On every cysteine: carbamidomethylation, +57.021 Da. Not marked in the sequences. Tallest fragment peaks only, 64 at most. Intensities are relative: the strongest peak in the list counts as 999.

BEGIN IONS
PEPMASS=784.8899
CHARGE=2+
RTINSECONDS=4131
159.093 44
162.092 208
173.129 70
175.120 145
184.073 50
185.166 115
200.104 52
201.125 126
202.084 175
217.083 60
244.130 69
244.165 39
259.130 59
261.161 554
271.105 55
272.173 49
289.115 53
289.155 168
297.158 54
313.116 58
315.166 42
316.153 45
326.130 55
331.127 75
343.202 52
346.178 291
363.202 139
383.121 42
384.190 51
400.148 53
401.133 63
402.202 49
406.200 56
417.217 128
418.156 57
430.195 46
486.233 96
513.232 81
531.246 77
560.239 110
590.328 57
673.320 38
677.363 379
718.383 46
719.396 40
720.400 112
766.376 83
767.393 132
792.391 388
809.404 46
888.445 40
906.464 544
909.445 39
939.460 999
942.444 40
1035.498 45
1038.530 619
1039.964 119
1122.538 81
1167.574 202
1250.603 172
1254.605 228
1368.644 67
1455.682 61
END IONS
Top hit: LSNSEVFDSNITSR, probability 90%
Mods: none
Precursor error: +11.1 ppm
Intensity explained: 57%
Organism: Bombyx mori
Neutral mass: 1567.765 Da
Order taken from the database: N10-I11, T12-S13
Peak assignments: 175.120 [y1] | 363.202 [y3] | 590.328 [y5] | 677.363 [y6] | 792.391 [y7] | 939.460 [y8] | 1038.530 [y9] | 1167.574 [y10] | 1254.605 [y11] | 1368.644 [y12] | 1455.682 [y13] | 201.125 [b2] | 315.166 [b3] | 402.202 [b4] | 531.246 [b5] | 346.178 [y3-NH3] | 297.158 [b3-H2O] | 384.190 [b4-H2O] | 513.232 [b5-H2O] | 173.129 [a2] | 184.073 [internal SN-H2O] | 202.084 [internal SN] | 217.083 [internal SE] | 271.105 [internal SNS-H2O] | 289.115 [internal SNS] | 313.116 [internal NSE-H2O] | 316.153 [internal SEV] | 331.127 [internal NSE] | 430.195 [internal NSEV]

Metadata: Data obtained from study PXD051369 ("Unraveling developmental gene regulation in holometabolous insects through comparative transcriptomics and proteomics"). Sample organism: Bombyx mori. Sample conditions: material: whole animal; time: egg, freshly laid (white); stage: egg. Digestion: trypsin. Mass spectrometer Orbitrap Exploris 480, fragmentation HCD.